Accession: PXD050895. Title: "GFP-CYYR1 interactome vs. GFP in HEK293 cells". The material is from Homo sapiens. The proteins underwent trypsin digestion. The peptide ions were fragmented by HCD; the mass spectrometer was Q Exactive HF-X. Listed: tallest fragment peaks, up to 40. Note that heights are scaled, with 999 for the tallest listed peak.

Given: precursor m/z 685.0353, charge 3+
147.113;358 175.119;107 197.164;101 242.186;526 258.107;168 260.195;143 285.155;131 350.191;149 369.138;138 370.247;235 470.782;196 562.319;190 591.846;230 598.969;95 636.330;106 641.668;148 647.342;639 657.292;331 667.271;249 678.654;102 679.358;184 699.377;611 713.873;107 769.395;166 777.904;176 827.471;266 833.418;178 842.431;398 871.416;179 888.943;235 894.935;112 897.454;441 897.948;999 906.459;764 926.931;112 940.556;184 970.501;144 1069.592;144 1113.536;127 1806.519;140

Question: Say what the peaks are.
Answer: 147.11 y1 +K; 260.20 y2 +L; 562.32 y5 +NST; 699.38 y6 +H; 350.19 y6++; 827.47 y7 +K; 940.56 y8 +L; 470.78 y8++; 1069.59 y9 +E; 591.85 y10++ +L; 713.87 y12++ +ED; 777.90 y13++ +Q; 842.43 y14++ +E; 906.46 y15++ +Q; 970.50 y16++ +K; 647.34 y16+++; 242.19 b2 +IK; 370.25 b3 +Q; 871.42 b7; 1113.54 b9 +LE; 897.45 b15++; 769.40 y13-NH3++; 833.42 y14-H2O++; 897.95 y15-NH3++; 888.94 b15-NH3++; 679.36 p-NH3+++; 258.11 internal-QE

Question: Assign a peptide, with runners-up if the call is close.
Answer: IKQEQEDLELKHNSTLK - 99%